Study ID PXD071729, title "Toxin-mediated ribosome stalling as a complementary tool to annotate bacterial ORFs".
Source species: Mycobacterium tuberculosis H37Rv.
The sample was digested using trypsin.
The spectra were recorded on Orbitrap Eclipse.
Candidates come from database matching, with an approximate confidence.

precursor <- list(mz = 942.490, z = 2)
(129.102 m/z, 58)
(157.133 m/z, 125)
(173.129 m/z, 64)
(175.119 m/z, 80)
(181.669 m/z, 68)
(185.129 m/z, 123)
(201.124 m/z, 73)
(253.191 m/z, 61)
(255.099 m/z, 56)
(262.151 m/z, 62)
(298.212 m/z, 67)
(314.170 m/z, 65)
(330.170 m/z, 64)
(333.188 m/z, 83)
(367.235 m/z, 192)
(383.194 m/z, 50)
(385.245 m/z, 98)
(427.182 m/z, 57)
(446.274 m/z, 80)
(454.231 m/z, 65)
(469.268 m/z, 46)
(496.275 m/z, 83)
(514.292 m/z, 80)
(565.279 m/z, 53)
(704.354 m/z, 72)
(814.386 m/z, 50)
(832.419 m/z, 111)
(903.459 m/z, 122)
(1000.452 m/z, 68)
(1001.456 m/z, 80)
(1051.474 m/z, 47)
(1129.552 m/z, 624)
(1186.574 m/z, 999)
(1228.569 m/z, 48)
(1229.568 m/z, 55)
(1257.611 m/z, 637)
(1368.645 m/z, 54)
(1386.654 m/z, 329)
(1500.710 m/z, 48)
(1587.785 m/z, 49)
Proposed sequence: ALLSLEAGPEAQEELASR
ID confidence: confident, 99%
Modified residues: none
Chemical formula: C80H134N22O30
Theoretical neutral mass: 1882.9636 Da
Intensity explained: 78%
Backbone bonds with an ion: 14 of 17
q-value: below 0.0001
Source protein: Probable chromosome-partitioning protein ParB (parB, P9WIJ9)
Protein positions: 223-240
Taxon: Mycobacterium tuberculosis
Neutral mass: 1882.965 Da
Residues whose order the peaks leave open: A1-L2, P9-E10
Explained peaks: a2 (157.133), int. LS-CO (173.129), y1 (175.119), b2 (185.129), int. LS (201.124), y2 (262.151), b3 (298.212), int. LEA (314.170), y3 (333.188), b4-H2O (367.235), b4 (385.245), y4 (446.274), y10²⁺ (565.279), y6 (704.354), y7 (832.419), y8 (903.459), y10 (1129.552), y11 (1186.574), y12 (1257.611), y13-H2O (1368.645), y13 (1386.654)